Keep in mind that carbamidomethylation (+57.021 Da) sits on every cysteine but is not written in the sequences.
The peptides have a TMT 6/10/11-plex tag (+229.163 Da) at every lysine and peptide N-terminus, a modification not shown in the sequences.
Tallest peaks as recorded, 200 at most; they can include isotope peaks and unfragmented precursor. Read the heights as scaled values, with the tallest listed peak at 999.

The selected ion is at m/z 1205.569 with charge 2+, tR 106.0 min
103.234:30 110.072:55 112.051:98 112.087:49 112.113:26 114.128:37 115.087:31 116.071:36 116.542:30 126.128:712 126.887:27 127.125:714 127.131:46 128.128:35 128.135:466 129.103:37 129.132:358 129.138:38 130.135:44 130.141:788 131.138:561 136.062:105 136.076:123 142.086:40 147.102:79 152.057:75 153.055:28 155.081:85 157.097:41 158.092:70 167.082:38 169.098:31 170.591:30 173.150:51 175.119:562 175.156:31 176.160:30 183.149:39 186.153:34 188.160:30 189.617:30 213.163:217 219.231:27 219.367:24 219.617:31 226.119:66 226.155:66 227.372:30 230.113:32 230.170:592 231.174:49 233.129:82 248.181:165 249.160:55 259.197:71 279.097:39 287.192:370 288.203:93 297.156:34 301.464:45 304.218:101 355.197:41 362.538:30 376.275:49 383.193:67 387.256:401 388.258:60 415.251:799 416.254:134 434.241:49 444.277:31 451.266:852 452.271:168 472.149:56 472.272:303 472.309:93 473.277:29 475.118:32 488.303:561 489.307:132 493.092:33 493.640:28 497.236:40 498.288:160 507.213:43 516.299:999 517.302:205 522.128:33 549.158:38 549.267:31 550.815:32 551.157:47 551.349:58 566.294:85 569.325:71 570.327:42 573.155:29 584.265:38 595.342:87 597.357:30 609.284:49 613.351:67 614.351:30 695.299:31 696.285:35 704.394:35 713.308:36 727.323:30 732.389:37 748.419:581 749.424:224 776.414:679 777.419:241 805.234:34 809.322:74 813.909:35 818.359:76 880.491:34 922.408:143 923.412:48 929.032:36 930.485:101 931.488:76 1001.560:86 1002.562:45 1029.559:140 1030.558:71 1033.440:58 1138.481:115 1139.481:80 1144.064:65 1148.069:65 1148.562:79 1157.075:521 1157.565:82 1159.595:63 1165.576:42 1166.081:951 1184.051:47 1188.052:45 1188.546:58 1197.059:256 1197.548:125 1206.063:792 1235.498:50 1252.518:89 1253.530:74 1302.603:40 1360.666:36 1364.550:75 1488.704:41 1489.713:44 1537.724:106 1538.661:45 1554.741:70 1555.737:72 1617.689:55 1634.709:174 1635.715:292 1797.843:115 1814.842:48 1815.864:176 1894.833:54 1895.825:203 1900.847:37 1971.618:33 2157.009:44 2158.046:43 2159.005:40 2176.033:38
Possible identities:
* GQTPYPGVENSEIY[Phospho]DYLR (prob. 99%)
Theoretical neutral mass: 2409.1093 Da
Explained intensity: 66%
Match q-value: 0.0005
Stretches of unproven order: P6-G7, S11-E12
Peak labels:
- 112.087: Imm-R-NH3
- 126.128: reporter ion
- 127.125: reporter ion
- 127.131: reporter ion
- 128.128: reporter ion
- 128.135: reporter ion
- 129.103: internal GV-CO
- 129.132: reporter ion
- 129.138: reporter ion
- 130.135: reporter ion
- 130.141: reporter ion
- 131.138: reporter ion
- 136.076: Imm-Y
- 155.081: internal PG
- 157.097: internal GV
- 158.092: y1-NH3
- 175.119: y1
- 230.113: internal QT
- 230.170: tag ion
- 231.174: tag ion isotope
- 259.197: a1
- 279.097: internal DY
- 287.192: b1
- 288.203: y2
- 383.193: internal PGVE
- 387.256: a2
- 388.258: a2 isotope
- 415.251: b2
- 416.254: b2 isotope
- 434.241: y3-NH3
- 451.266: y3
- 452.271: y3 isotope
- 472.149: internal IY[Phospho]D
- 488.303: a3
- 489.307: a3 isotope
- 497.236: internal PGVEN
- 498.288: b3-H2O
- 516.299: b3
- 517.302: b3 isotope
- 522.128: internal Y[Phospho]DY
- 549.267: y4-NH3
- 566.294: y4
- 584.265: internal PGVENS
- 595.342: b4-H2O
- 613.351: b4
- 614.351: b4 isotope
- 748.419: a5
- 749.424: a5 isotope
- 776.414: b5
- 777.419: b5 isotope
- 809.322: y5
- 922.408: y6
- 923.412: y6 isotope
- 930.485: b7
- 931.488: b7 isotope
- 1001.560: a8
- 1002.562: a8 isotope
- 1029.559: b8
- 1030.558: b8 isotope
- 1033.440: y7-H2O
- 1138.481: y8
- 1139.481: y8 isotope
- 1197.059: prec-NH3++
- 1235.498: y9-NH3
- 1252.518: y9
- 1253.530: y9 isotope
- 1364.550: y10-NH3
- 1488.704: b12
- 1489.713: b12 isotope
- 1617.689: y13-NH3
- 1634.709: y13
- 1635.715: y13 isotope
- 1894.833: y15

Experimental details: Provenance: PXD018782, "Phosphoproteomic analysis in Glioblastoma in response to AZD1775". The sample comes from Homo sapiens. Conditions of this sample: strain: patient-derived xenograft line GBM22; material: glioblastoma xenograft tumour tissue; health: glioblastoma; method: TMT6plex labelling. The protein sample was treated with trypsin for digestion. Fragmented using HCD.